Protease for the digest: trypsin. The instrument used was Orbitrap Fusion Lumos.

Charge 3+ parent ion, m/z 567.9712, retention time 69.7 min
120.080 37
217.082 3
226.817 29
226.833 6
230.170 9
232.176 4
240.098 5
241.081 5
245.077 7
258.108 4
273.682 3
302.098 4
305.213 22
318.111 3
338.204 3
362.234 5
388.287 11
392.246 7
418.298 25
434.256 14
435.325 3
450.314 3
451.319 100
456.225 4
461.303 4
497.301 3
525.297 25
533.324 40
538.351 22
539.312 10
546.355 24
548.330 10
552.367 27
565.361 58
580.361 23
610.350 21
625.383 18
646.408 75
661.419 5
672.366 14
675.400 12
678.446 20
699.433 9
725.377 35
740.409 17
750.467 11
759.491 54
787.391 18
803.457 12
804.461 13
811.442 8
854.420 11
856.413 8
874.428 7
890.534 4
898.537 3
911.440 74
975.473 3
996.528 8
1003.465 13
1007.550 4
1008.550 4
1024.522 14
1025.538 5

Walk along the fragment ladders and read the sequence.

The precursor ion at m/z 567.9712 carries charge 3+, so its neutral mass is 1700.892 Da.

Beginning at water plus a proton (19.018), read the y ions from the C-terminus:
y1 451.319: +432.301 = K(+304.21)
y2 552.367: +101.048 = T
y3 699.433: +147.066 = F
Whole peptide (MH+) minus the last y ion: 1002.47 = unidentified residues

b ladder, read from the N-terminal end, beginning with a proton (1.007):
b1 362.234: +361.227 = G with the terminal +304.21
b2 525.297: +163.063 = Y
b3 672.366: +147.069 = F
b4 787.391: +115.025 = D
b5 874.428: +87.037 = S
b6 1003.465: +129.037 = E
MH+ minus water minus the last b ion: 680.42 = unidentified residues

With a calculated mass of 1700.891 Da, (tmtpro)-GYFDSEFTK(tmtpro) is the matched peptide.

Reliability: very strong
Matched peaks: {"imm. F": 120.080, "cleaved tag": 305.213, "b1": 362.234, "y1": 451.319, "a2": 497.301, "b2": 525.297, "y2": 552.367, "b3": 672.366, "y3": 699.433, "b4": 787.391, "y4-17": 811.442, "b5-18": 856.413, "b5": 874.428, "a6": 975.473, "b6": 1003.465}
Likely co-fragmented peptide: (tmtpro)-EVILMADSSK(tmtpro) (3+), giving b2 533.324, y2 538.351, y3 625.383, b3 646.408, y4 740.409, b4 759.491, b5 890.534